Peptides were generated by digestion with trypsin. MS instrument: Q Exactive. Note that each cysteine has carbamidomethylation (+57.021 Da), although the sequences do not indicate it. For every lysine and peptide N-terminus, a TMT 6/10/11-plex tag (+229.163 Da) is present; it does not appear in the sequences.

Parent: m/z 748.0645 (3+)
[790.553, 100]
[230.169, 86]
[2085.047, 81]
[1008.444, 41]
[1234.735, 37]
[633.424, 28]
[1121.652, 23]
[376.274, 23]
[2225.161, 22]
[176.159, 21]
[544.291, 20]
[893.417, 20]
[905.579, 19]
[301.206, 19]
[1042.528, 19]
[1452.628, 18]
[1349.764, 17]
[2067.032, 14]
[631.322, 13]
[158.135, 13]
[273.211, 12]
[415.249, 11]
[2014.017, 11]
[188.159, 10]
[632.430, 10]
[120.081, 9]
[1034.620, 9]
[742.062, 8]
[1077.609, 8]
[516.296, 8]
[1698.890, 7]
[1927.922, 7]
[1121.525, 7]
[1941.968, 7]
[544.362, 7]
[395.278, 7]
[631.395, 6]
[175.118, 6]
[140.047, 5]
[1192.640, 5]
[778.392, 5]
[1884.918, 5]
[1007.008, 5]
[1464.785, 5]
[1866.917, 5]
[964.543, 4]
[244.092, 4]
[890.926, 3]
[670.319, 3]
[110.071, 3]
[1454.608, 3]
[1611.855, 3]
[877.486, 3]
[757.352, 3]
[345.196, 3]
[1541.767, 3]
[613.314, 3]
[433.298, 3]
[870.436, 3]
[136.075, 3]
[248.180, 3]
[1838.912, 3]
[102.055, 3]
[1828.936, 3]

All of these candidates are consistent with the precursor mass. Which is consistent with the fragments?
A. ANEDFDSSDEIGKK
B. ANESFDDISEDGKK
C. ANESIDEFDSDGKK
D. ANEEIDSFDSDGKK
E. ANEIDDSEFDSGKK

(B)
The b and y ions that match come to 11 for A, 21 for B, 12 for C, 10 for D and 9 for E.

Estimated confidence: firm
Fragment ions:
790.553  y3
230.169  whole tag
1008.444  b7
1234.735  y7
1121.652  y6
376.274  y1
544.291  b3
893.417  b6
905.579  y4
301.206  b1
1452.628  b11
1349.764  y8
631.322  b4
273.211  a1
415.249  b2
120.081  immonium F
1034.620  y5
742.062  precursor-18^3
516.296  a3
1698.890  y11
1121.525  b8
1941.968  y13
778.392  b5
1464.785  y9
1866.917  b13
244.092  internal NE
1611.855  y10
613.314  b4-18
1838.912  a13
102.055  immonium E